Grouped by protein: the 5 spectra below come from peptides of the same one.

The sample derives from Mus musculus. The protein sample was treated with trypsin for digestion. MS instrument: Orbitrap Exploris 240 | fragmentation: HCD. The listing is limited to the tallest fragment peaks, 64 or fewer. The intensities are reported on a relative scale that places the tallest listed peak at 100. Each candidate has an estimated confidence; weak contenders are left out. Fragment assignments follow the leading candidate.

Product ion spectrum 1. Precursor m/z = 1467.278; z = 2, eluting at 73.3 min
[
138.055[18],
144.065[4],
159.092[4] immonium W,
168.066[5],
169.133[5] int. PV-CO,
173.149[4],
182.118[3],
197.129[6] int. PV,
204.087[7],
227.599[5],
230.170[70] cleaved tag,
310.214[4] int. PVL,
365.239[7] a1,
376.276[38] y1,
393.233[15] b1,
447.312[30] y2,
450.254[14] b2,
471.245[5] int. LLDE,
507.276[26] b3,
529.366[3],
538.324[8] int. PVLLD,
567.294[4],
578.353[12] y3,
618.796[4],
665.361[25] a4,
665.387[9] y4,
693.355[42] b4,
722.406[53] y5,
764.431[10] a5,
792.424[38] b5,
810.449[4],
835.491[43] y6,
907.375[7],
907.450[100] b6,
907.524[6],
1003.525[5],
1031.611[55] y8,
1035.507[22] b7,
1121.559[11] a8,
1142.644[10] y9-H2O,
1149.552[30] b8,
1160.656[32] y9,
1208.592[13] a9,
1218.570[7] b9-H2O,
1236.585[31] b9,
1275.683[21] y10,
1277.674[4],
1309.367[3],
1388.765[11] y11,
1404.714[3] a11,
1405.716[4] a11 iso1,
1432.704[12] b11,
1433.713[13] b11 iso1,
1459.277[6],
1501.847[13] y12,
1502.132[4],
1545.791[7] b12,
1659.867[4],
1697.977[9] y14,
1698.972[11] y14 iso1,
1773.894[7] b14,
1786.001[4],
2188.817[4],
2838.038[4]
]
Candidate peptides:
- (tmt)-YGGWVDQNSPVLLDEPVLGSMAK(tmt), 0.99

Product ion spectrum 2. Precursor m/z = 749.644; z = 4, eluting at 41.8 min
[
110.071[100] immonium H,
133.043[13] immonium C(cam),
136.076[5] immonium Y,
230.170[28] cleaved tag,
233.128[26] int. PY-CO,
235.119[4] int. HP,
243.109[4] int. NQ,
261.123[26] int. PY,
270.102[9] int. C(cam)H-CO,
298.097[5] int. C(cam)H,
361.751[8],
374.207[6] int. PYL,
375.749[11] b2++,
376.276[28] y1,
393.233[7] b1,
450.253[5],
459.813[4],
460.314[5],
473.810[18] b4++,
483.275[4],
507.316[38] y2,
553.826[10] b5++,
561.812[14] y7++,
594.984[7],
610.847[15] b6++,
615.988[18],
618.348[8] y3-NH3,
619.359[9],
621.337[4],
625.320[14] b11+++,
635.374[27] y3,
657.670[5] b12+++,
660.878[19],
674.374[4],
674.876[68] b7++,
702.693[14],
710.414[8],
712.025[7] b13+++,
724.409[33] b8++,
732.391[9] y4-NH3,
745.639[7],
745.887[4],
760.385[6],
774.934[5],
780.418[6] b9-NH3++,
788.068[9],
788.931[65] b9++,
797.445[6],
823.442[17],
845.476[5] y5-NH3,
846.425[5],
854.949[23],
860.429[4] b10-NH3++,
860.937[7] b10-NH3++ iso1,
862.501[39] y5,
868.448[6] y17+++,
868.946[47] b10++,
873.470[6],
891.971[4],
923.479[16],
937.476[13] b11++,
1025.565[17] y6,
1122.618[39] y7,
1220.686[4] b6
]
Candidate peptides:
- (tmt)-YK(tmt)PVC(cam)NQVEC(cam)HPYLNQMK(tmt), 0.99

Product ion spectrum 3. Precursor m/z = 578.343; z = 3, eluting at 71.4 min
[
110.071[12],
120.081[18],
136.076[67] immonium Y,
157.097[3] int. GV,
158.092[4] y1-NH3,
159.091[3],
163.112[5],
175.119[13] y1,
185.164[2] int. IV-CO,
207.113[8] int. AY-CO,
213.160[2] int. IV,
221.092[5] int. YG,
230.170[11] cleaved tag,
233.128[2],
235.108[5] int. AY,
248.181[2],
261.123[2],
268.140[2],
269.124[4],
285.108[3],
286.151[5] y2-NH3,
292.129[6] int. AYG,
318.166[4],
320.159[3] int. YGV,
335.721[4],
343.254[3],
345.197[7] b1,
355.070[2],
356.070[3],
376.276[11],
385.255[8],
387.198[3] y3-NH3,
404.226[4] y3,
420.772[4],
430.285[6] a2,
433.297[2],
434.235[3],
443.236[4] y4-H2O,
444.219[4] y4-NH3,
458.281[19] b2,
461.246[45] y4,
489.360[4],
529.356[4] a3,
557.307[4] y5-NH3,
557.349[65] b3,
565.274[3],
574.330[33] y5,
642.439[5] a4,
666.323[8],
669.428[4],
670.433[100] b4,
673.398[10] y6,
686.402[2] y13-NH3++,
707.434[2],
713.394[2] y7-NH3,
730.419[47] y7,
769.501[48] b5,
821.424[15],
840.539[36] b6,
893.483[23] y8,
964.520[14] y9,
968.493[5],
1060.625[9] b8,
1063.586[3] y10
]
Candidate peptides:
- (tmt)-DIVLVAYGVLGTQR, 0.99

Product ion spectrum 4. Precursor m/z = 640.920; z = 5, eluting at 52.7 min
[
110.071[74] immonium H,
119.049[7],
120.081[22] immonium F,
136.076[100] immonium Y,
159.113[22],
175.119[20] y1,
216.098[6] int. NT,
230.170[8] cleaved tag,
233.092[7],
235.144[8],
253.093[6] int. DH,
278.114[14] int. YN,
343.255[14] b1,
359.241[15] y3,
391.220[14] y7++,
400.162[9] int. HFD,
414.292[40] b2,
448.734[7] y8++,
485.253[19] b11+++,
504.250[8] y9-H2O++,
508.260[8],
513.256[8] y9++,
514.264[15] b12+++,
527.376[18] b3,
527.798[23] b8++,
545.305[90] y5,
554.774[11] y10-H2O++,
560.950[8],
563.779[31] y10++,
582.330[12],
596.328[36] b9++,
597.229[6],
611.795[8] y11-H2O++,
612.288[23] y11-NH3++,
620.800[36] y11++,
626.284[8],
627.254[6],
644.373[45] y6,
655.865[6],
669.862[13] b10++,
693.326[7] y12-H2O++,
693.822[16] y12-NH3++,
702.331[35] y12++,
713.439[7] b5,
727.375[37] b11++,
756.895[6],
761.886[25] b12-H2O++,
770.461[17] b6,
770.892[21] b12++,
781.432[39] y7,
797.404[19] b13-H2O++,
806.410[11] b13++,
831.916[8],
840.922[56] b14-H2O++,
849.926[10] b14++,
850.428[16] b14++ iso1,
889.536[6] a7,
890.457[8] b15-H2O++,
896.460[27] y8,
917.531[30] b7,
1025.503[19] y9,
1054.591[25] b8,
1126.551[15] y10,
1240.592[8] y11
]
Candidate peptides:
- (tmt)-IAIDAGFHHFDSASVYNTEDHVGEAIR, 0.99

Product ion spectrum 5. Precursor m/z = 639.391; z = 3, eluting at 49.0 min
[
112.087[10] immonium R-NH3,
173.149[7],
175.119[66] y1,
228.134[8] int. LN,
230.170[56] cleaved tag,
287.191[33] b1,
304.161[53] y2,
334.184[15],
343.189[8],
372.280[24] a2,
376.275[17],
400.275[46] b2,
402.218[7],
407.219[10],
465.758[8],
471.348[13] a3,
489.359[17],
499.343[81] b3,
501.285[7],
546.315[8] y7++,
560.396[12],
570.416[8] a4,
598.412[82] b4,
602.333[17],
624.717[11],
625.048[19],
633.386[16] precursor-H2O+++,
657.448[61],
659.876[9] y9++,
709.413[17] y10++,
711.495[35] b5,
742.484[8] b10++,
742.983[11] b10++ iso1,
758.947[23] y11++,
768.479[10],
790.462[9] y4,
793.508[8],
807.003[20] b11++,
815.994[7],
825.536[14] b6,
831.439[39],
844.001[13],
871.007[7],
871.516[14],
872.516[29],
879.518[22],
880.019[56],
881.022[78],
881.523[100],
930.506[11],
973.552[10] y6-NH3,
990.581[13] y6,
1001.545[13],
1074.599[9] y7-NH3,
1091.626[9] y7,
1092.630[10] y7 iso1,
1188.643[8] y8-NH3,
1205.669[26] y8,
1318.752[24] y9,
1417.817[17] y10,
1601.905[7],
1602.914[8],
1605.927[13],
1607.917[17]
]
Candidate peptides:
- (tmt)-GIVVLNTSLK(tmt)EER, 0.99

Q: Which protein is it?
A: Aldo-keto reductase family 1 member C21 (Akr1c21, Q91WR5).

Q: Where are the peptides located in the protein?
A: IAIDAGFHHFDSASVYNTEDHVGEAIR (40-66), YKPVCNQVECHPYLNQMK (184-201), DIVLVAYGVLGTQR (210-223), YGGWVDQNSPVLLDEPVLGSMAK (224-246), GIVVLNTSLKEER (264-276).

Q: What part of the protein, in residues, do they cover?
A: Residue count: 95 covered of 323 total (29%).